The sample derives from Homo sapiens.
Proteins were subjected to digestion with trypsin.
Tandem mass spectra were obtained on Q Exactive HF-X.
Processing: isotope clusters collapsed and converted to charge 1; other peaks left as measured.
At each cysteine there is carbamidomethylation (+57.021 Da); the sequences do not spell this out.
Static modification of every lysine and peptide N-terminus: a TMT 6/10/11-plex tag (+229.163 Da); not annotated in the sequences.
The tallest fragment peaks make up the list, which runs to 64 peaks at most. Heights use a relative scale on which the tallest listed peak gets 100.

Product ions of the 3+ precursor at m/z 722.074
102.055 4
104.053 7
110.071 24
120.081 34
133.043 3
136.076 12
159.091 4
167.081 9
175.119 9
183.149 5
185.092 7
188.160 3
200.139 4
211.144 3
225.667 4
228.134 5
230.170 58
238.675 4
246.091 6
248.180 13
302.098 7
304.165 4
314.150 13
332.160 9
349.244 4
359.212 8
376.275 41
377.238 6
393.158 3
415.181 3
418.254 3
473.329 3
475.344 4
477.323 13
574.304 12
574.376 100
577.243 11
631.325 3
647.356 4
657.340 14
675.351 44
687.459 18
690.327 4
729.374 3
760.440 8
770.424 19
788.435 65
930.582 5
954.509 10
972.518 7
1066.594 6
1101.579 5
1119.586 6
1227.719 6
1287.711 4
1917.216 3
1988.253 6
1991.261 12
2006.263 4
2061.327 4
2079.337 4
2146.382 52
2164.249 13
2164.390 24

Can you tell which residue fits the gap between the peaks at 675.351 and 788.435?
The distance between the peaks is 113.084, which fits the residue mass of leucine or isoleucine (L/I), 113.084.

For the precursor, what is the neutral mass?
Using (m/z − 1.00728) × 3, the mass is 2163.200 Da.

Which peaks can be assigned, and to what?
y1 376.275, y2 477.323, y3 574.376, y4 687.459, b1 359.212, b4 574.304, b5 675.351, b6 788.435, b8 972.518, b9 1119.586, b5-H2O 657.340, b6-H2O 770.424, b8-H2O 954.509, b9-H2O 1101.579, a2 418.254, a5 647.356, a6 760.440, internal PS-H2O 167.081, internal IP-CO 183.149, internal PS 185.092, internal NI-CO 200.139, internal IP 211.144, internal NI 228.134, internal MN 246.091, internal PSF-H2O 314.150, internal PSF 332.160, internal FMN 393.158, internal PSFMN 577.243, internal PSFMNI 690.327, imm. E 102.055, imm. M 104.053, imm. F 120.081, intact tag 230.170

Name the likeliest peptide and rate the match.
1) ESGATIPSFMNIIPTK [0.99]